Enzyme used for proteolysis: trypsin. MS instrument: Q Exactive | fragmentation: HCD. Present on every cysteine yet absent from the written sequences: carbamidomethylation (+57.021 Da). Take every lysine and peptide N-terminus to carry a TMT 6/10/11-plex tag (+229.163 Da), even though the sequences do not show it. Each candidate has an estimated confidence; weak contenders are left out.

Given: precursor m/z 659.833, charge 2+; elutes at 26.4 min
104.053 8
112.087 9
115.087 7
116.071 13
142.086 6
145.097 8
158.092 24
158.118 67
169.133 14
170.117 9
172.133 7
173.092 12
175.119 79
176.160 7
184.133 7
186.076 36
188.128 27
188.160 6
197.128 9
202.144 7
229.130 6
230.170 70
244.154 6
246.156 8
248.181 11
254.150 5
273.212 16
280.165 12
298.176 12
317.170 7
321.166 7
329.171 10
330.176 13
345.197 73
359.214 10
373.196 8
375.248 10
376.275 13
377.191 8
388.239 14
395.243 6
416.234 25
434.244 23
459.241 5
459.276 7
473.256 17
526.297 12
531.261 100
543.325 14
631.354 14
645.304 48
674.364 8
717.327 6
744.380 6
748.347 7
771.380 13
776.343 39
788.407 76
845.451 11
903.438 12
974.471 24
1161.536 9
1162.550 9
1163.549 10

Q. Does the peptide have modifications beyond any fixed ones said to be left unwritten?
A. Yes, the peptide bears deamidation on N3.

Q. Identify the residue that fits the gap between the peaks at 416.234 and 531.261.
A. The gap comes to 115.027. The residue that fits is asparagine (N) with deamidation, residue mass 115.027.

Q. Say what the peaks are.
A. 175.119 y1, 246.156 y2, 543.325 y5, 674.364 y6, 788.407 y7, 903.438 y8, 974.471 y9, 345.197 b1, 416.234 b2, 531.261 b3, 645.304 b4, 776.343 b5, 158.092 y1-17, 229.130 y2-17, 330.176 y3-17, 526.297 y5-17, 329.171 y6-17^2, 771.380 y7-17, 388.239 a2, 748.347 a5, 145.097 internal TA-28, 169.133 internal PV-28, 173.092 internal TA, 197.128 internal PV, 280.165 internal PVT-18, 298.176 internal PVT, 104.053 M immonium, 112.087 R-17 immonium, 230.170 intact tag

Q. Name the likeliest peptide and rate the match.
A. DAN[Deamidated]NMPVTAR
Match confidence: confident, 99%

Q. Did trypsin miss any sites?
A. It has none.

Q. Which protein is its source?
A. Peroxiredoxin-6 (Prdx6, Q6A0D0), residues 126 to 135.